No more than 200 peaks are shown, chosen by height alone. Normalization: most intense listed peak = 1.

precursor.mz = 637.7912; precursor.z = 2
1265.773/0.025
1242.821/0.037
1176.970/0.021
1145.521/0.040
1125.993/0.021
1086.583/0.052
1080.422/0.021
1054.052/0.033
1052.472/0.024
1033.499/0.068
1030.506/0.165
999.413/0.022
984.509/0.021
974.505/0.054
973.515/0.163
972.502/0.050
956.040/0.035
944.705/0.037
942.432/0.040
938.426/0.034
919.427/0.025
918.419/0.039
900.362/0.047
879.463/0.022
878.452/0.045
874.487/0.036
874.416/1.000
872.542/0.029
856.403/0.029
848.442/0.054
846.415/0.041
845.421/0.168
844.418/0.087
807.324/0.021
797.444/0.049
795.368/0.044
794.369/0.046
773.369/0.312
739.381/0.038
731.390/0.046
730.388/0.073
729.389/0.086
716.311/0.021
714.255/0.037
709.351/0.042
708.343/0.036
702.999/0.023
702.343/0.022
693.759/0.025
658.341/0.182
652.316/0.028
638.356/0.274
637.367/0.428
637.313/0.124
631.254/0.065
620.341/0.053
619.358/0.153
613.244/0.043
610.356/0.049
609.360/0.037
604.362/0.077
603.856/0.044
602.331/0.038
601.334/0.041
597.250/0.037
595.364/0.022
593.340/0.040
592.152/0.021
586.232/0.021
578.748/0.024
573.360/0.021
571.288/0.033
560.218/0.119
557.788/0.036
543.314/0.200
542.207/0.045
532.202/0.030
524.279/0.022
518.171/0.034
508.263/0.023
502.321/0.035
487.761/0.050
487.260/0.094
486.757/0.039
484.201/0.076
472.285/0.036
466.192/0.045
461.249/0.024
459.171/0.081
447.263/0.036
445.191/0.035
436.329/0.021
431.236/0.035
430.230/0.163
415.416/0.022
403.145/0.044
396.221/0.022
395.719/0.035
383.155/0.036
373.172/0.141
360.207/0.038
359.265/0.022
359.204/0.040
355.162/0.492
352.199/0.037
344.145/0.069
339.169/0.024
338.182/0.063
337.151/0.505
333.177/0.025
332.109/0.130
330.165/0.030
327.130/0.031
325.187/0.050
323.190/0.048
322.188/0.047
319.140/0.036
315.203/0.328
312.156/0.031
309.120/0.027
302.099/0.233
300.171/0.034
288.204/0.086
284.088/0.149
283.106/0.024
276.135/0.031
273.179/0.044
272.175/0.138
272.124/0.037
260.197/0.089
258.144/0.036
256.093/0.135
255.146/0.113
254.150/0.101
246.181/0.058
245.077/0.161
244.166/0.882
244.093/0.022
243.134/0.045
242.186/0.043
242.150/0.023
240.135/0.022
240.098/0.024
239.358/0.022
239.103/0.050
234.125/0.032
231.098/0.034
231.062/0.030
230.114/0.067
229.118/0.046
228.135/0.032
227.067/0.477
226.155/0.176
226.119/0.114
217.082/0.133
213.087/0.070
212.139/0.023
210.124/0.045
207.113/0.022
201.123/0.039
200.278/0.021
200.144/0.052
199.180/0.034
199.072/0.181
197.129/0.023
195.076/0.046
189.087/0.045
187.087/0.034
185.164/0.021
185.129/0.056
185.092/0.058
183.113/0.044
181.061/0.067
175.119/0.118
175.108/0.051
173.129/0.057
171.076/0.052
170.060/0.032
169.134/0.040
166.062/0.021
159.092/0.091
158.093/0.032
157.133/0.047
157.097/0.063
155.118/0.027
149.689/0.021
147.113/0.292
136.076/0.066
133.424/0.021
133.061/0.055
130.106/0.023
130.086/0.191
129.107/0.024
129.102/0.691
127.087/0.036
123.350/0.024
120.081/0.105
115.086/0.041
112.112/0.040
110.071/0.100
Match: EN[Deamidated]GVTDDLDAPK, probability 0.99
PTMs: deamidation on N2
Monoisotopic mass: 1273.5674 Da
Error: +0.4 ppm
Matched intensity: 43%
Backbone bonds with an ion: 10 of 11
Protein: ATP-dependent RNA helicase DDX50 (DDX50, Q9BQ39)
Organism: Homo sapiens
Residues whose order the peaks leave open: E1-N2
Labelled peaks: y1-H2O 129.10; y1-NH3 130.09; y1-H2O+i 130.11; y1 147.11; GV internal 157.10; VT-CO internal 173.13; VT-H2O internal 183.11; VT internal 201.12; a2 217.08; y2-H2O 226.16; b2-H2O 227.07; DL internal 229.12; DD internal 231.06; GVT-H2O internal 240.14; y2 244.17; b2 245.08; GVT internal 258.14; N[Deamidated]GV internal 272.12; b3-H2O 284.09; b3 302.10; y3 315.20; TDD internal 332.11; DDL internal 344.15; N[Deamidated]GVT internal 373.17; b4-H2O 383.16; y4 430.23; y4+i 431.24; TDDL internal 445.19; DDLD internal 459.17; b5-H2O 484.20; y5 543.31; y6 658.34; b7-H2O 714.26; y7 773.37; y8-H2O 856.40; y8 874.42; y10 1030.51

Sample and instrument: Taxon: Homo sapiens. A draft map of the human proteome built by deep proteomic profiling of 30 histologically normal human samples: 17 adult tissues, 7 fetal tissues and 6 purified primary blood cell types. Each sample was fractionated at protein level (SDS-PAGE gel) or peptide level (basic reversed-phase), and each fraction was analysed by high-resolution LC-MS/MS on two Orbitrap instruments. Experimental condition: clinical group: histologically normal; time: adult; material: retina; extract: basic reversed-phase peptide fractionation; method: basic reversed-phase fractionation, LTQ Orbitrap Elite; fraction: 09. Digestion enzyme: trypsin. Fragmentation = HCD.